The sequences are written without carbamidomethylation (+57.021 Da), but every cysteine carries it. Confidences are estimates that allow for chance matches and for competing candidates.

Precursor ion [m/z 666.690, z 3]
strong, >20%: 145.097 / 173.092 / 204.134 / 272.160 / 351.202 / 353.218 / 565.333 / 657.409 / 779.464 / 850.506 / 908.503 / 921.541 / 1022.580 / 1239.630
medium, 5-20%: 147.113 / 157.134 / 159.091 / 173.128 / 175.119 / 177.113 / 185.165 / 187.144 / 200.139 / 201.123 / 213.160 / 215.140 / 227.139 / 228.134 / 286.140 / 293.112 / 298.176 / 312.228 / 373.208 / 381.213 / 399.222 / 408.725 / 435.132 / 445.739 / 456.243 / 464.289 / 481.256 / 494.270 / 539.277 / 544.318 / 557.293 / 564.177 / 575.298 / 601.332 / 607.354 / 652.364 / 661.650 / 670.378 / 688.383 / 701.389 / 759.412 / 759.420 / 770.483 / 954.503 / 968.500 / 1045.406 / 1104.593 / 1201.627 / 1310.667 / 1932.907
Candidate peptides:
  TAVTTTLAGCTAALTTLFGK (0.99)
Modifications: only the fixed ones
Elemental formula: C87H148N22O29S
Calculated mass: 1997.0503 Da
Matched intensity: 61%
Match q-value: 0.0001
Measured neutral mass: 1997.048 Da
Labelled peaks: 145.097 (a_2); 147.113 (y_1); 173.092 (b_2); 173.128 (internal-VT-28); 187.144 (internal-TL-28); 201.123 (internal-VT); 204.134 (y_2); 215.140 (internal-TL); 272.160 (b_3); 351.202 (y_3); 373.208 (b_4); 456.243 (b_5-18); 464.289 (y_4); 557.293 (b_6-18); 565.333 (y_5); 575.298 (b_6); 670.378 (b_7-18); 688.383 (b_7); 759.420 (b_8); 779.464 (y_7); 850.506 (y_8); 921.541 (y_9); 1022.580 (y_10); 1239.630 (y_12); 1310.667 (y_13)

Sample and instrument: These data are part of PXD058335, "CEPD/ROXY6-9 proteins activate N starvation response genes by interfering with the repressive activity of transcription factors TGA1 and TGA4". Sample: Arabidopsis thaliana. The sample: strain: Col-0; material: root; treatment: biotin 150 µM, 1 h; extract: streptavidin pull-down of biotinylated proteins. Digestion enzyme: trypsin. Tandem mass spectra were obtained on Q Exactive HF. Charge deconvolution was applied to those fragments whose charge was readable.